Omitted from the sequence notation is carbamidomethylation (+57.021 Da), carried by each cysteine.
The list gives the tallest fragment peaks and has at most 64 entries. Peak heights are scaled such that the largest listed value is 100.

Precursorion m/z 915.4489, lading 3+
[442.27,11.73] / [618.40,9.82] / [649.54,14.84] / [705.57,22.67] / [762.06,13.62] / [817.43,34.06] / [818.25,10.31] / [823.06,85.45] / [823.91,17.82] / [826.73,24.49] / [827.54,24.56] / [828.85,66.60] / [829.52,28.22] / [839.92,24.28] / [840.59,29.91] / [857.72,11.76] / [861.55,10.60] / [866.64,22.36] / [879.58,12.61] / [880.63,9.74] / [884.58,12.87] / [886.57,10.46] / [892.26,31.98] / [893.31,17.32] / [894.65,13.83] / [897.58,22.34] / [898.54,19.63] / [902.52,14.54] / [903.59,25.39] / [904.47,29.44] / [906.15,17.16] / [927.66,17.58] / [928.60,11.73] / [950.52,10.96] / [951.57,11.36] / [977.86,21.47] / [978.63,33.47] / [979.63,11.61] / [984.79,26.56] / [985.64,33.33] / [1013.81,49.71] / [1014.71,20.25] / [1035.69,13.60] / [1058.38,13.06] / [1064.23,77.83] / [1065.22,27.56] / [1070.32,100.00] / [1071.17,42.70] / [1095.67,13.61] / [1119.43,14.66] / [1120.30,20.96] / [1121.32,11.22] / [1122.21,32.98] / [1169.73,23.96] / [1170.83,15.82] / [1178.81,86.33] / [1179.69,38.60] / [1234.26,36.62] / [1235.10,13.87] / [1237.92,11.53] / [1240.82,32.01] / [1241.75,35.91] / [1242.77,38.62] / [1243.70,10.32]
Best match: FLQNDGTDAMEIINSPHNYPINLK
Conf.: 99%
PTMs: none | Error: -1.0 ppm | Matched intensity: 27% | Backbone bonds with an ion: 12 of 23 | Measured neutral mass: 2743.325 Da
Marked peaks:
1178.81 → y21 2+
1064.23 → y19 2+
828.85 → y22 3+
1242.77 → y22 2+
892.26 → y15 2+
826.73 → y14 2+
705.57 → y12 2+
866.64 → y23 3+
927.66 → y16 2+
762.06 → y13 2+
1095.67 → y9
1035.69 → y18 2+
861.55 → y7
618.40 → b5

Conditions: Sample source (organism): Magallana gigas. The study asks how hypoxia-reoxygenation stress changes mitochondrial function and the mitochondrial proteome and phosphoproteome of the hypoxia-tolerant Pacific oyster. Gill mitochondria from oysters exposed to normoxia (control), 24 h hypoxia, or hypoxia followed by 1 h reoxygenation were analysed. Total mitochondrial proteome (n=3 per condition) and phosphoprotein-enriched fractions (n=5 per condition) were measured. Sample conditions: material: gill mitochondria; extract: phosphoprotein-enriched mitochondrial proteins. Peptides were generated by digestion with trypsin. The fragment scans are low resolution (about ±0.5 m/z).